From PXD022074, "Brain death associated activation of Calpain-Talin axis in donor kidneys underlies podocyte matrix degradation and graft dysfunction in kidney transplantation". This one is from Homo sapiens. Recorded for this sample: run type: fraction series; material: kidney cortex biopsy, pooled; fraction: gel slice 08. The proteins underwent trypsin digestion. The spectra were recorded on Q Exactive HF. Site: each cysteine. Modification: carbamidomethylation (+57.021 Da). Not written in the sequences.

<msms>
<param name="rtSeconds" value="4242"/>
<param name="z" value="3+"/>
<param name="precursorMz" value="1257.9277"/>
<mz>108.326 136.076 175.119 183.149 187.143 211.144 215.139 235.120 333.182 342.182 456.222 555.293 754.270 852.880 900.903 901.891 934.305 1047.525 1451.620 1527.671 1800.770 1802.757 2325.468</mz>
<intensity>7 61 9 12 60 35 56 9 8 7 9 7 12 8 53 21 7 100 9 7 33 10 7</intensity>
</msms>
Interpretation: TLYPLMNVDDLYGTLYVPHDGTMDPAGTCTTLAR (about even, 60%)
Precursor neutral mass: 3770.761 Da
Peaks accounted for: y1+ (175.119); y17+ (1800.770); y17++ (900.903); b2+ (215.139); b9+ (1047.525); a2+ (187.143); PL-CO internal (183.149); PL internal (211.144); PH internal (235.120); PLM internal (342.182); PLMNV internal (555.293); immonium Y (136.076)